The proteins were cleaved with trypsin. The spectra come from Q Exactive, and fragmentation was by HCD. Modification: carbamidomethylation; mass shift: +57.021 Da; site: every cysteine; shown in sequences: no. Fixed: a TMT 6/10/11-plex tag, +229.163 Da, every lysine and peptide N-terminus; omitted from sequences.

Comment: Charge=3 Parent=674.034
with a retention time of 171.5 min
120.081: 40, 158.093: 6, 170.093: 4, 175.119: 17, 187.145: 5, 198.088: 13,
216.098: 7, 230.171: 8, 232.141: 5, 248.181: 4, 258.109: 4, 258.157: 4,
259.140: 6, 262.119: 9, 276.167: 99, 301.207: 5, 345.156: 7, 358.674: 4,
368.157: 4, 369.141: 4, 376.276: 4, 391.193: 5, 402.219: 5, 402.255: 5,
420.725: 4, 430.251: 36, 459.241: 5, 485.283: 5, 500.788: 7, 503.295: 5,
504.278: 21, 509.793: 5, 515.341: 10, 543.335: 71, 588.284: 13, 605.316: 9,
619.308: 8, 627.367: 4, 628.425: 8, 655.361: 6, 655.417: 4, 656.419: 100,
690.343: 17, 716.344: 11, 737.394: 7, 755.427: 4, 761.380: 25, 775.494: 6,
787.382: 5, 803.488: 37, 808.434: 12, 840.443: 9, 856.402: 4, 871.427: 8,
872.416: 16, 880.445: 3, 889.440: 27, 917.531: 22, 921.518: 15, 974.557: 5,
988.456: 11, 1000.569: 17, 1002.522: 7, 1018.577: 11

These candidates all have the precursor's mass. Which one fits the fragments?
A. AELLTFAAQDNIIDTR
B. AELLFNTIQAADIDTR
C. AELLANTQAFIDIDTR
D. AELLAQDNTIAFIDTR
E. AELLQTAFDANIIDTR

B, sequence AELLFNTIQAADIDTR. Matched b and y ions: 8 for A, 16 for B, 9 for C, 8 for D and 9 for E.

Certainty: 99%
Interpreted peaks: 175.12 = y1, 276.17 = y2, 391.19 = y3, 504.28 = y4, 619.31 = y5, 690.34 = y6, 761.38 = y7, 889.44 = y8, 1002.52 = y9, 301.21 = b1, 430.25 = b2, 543.34 = b3, 656.42 = b4, 803.49 = b5, 917.53 = b6, 1018.58 = b7, 158.09 = y1-17, 258.16 = y2-18, 259.14 = y2-17, 871.43 = y8-18, 872.42 = y8-17, 1000.57 = b7-18, 402.26 = a2, 515.34 = a3, 628.43 = a4, 775.49 = a5, 198.09 = int. NT-18, 216.10 = int. NT, 258.11 = int. AAD, 262.12 = int. FN, 120.08 = imm(F), 230.17 = cleaved tag